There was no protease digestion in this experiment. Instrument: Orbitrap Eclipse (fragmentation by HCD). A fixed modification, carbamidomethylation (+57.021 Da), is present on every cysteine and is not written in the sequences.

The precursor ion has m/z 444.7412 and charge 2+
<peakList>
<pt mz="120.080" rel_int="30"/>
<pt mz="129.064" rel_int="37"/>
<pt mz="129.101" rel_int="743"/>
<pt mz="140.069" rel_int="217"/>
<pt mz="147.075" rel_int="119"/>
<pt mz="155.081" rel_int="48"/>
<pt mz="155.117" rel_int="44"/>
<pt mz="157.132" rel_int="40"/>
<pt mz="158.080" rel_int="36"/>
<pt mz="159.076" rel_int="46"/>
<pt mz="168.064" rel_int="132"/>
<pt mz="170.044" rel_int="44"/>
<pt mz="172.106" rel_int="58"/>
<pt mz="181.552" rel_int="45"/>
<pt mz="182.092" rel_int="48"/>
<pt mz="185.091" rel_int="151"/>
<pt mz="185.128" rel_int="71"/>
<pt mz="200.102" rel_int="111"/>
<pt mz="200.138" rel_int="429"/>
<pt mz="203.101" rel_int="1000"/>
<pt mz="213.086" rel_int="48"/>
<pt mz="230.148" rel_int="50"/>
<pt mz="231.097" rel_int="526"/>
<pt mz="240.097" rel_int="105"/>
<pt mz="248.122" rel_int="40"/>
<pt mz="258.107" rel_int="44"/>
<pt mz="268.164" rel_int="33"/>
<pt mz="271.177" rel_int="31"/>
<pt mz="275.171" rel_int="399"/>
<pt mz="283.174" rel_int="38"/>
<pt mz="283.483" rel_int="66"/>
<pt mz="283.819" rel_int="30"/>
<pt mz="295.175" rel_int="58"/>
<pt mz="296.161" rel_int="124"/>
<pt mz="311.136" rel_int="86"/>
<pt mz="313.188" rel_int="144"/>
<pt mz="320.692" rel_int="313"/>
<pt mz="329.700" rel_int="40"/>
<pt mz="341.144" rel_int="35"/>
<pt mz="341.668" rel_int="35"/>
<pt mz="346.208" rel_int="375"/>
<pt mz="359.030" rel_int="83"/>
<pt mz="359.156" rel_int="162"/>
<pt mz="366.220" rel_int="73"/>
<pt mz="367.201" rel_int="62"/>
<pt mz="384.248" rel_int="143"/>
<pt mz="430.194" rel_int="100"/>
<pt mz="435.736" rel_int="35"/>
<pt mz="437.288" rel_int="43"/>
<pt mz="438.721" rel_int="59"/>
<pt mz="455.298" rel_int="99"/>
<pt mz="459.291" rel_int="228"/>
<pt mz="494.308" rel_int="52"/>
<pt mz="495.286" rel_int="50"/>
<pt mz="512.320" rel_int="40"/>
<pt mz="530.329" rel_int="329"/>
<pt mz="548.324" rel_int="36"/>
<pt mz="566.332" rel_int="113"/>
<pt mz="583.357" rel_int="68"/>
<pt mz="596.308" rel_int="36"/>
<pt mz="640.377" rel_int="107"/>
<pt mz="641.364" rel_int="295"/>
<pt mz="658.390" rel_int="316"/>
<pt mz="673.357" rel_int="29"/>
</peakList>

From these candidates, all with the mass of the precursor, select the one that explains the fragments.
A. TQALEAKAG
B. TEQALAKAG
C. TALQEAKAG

The peptide is TEQALAKAG (B).

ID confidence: almost certain, 99%
Peak identities: 147.075 y(2), 275.171 y(3), 346.208 y(4), 459.291 y(5), 230.148 y(5)^2, 530.329 y(6), 658.390 y(7), 329.700 y(7)^2, 231.097 b(2), 359.156 b(3), 430.194 b(4), 129.064 y(2)-H2O, 641.364 y(7)-NH3, 213.086 b(2)-H2O, 341.144 b(3)-H2O, 596.308 b(6)-H2O, 203.101 a(2), 435.736 p-H2O^2, 157.132 int(AL-CO), 172.106 int(QA-CO), 185.128 int(AL), 200.102 int(QA), 200.138 int(AK), 240.097 int(EQ-H2O), 258.107 int(EQ), 271.177 int(AKA), 313.188 int(QAL)